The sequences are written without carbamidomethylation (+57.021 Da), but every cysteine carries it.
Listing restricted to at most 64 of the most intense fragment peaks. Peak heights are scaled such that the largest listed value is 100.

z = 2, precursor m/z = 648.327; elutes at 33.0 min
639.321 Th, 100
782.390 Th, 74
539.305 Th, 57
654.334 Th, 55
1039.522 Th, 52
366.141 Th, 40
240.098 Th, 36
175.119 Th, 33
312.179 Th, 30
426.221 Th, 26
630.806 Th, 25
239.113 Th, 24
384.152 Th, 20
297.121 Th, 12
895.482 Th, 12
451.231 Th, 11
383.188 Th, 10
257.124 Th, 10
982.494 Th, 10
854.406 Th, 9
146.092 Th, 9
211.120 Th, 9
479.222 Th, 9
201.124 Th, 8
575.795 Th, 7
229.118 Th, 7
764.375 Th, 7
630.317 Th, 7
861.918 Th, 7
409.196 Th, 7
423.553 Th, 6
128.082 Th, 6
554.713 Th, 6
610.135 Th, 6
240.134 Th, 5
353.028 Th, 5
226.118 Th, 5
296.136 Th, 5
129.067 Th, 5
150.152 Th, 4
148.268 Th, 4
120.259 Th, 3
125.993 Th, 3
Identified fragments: 175.119 y1 | 312.179 y2 | 426.221 y3 | 539.305 y4 | 654.334 y5 | 782.390 y6 | 895.482 y7 | 1039.522 y9 | 257.124 b2 | 409.196 y3-NH3 | 764.375 y6-H2O | 383.188 y6-NH3++ | 239.113 b2-H2O | 240.098 b2-NH3 | 296.136 b3-H2O | 297.121 b3-NH3 | 384.152 b4-NH3 | 639.321 precursor-H2O++ | 201.124 internal-SI | 229.118 internal-DI
Ranked matches:
1. QQGSIQDINHR [0.99]
PTMs: none
Monoisotopic mass: 1294.6378 Da
Explained intensity: 74%
From protein: Interleukin-36 alpha (IL36A, Q9UHA7)
Location: 11-21
Organism: Homo sapiens
Residues the ladder does not order: G3-S4

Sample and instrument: Biological source: Homo sapiens. Peptides were fragmented with HCD.